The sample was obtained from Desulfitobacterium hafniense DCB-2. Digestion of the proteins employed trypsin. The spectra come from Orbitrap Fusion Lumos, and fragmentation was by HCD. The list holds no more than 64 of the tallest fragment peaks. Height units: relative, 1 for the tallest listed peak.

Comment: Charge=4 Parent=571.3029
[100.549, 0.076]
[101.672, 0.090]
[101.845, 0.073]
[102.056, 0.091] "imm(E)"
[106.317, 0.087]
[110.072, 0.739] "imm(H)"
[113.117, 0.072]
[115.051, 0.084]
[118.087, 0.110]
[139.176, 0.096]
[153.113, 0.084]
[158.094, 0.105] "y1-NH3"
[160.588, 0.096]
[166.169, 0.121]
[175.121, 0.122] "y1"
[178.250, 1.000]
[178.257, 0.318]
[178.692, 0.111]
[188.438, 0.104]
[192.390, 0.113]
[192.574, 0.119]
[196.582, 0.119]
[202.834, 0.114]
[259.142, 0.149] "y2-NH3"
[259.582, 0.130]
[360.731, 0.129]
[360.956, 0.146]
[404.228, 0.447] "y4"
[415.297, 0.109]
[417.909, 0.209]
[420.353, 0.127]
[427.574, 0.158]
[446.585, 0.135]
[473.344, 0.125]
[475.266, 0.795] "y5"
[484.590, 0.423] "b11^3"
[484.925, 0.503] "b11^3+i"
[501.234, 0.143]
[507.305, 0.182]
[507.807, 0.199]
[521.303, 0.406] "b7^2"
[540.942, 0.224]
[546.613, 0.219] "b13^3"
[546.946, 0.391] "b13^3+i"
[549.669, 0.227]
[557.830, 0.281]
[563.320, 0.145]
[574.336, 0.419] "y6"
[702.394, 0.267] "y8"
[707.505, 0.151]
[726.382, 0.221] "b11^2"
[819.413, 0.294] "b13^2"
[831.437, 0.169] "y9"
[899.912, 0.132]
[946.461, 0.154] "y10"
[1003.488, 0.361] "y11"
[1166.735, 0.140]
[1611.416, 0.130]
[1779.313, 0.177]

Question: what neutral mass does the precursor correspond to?
2281.182 Da, from (m/z − 1.00728) × 4.

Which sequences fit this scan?
[TMT6plex]-REGVIQETHGDEGAVAGATR
Reliability: secure, 99%
Not ruled out: none

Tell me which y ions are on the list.
y1, y4, y5, y6, y8, y9, y10 and y11.

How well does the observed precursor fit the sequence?
Calculated m/z 571.2976 implies an error of +9.2 ppm.